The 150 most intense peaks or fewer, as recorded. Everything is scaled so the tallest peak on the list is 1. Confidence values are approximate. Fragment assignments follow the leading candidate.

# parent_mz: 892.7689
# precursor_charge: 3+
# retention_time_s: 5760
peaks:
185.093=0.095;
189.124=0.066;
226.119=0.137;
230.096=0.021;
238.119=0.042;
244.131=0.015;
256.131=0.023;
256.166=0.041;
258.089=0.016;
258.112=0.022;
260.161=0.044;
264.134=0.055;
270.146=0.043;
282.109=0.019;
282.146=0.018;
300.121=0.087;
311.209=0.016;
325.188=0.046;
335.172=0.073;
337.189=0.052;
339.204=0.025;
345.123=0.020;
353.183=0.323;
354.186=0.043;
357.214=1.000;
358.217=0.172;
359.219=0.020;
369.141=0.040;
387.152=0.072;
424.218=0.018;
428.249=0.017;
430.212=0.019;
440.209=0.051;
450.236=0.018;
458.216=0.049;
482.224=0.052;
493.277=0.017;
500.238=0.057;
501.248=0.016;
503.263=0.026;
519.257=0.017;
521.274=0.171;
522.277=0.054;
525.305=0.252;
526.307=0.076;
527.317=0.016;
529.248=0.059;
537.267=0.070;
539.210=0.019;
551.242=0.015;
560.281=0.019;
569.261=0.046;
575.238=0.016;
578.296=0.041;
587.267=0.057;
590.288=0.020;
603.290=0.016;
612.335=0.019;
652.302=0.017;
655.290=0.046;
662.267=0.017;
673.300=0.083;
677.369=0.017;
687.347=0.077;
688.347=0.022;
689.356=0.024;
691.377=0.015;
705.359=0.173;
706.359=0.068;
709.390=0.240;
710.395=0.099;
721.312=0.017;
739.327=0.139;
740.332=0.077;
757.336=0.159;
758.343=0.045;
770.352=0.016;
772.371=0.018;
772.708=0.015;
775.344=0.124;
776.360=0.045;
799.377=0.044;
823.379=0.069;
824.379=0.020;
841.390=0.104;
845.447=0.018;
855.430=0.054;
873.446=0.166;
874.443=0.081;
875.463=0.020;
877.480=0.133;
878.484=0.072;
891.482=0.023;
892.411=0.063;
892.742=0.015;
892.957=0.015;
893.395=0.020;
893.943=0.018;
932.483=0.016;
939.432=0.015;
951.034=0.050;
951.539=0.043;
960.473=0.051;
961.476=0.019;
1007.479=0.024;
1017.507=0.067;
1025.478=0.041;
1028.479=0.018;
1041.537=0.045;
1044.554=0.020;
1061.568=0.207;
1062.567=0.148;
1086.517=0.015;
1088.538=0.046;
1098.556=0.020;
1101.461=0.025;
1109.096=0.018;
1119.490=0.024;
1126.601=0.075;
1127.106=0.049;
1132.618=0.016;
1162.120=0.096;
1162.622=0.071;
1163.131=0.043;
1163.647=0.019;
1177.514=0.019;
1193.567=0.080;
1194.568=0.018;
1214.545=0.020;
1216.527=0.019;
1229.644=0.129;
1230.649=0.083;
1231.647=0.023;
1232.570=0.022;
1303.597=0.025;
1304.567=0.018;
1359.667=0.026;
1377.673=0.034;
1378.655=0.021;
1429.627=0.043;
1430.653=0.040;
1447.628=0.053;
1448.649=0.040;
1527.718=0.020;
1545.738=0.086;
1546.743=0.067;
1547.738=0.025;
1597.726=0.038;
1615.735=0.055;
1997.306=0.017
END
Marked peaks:
189.124: y2
226.119: internal PAG
238.119: internal SPA-18
256.131: internal SPA
258.112: b3-18
260.161: y3
264.134: internal PSP-18
282.109: internal PSD-18
282.146: internal PSP
300.121: internal PSD
337.189: internal PAPA
339.204: y4-18
345.123: internal PC[Carbamidomethyl]S
353.183: internal SPAP
354.186: internal SPAP+i
357.214: y4
358.217: y4+i
359.219: y4+2i
387.152: internal SPSD
428.249: y5
450.236: internal PAPSP
500.238: internal PSDSL
521.274: internal PAPSPA
522.277: internal PAPSPA+i
525.305: y6
526.307: y6+i
529.248: internal PC[Carbamidomethyl]SLA
537.267: internal PSPAPS
575.238: b6
612.335: y7
662.267: b7
691.377: y8-18
709.390: y8
710.395: y8+i
757.336: b8-18
758.343: b8-18+i
775.344: b8
877.480: y10
878.484: y10+i
1061.568: y12
1062.567: y12+i
1101.461: b11-18
1132.618: y13
1214.545: b12-18
1229.644: y14
1230.649: y14+i
1231.647: y14+2i
1303.597: b13
1429.627: b15-18
1447.628: b15
1597.726: b17-18
1615.735: b17
Candidate: STSPSDSLPC[Carbamidomethyl]SLAGSPAPSPAPSPAPAGL
Certainty: 0.90
Not ruled out: nothing close
Modified residues: carbamidomethylation on C10; Monoisotopic mass: 2675.2749 Da; Error: +3.7 ppm; Cleavages seen: 15 of 28; Species: Homo sapiens; Measured neutral mass: 2675.285 Da; Residues whose order the peaks leave open: S1-D6, P9-A13, G14-S15, P18-S19, P20-A21, G28-L29

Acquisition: The sample was taken from Homo sapiens. The sample: treatment: SP1 motif DNA; method: label-free; reduction/alkylation: DTT and iodoacetamide. How were the ions fragmented? By HCD.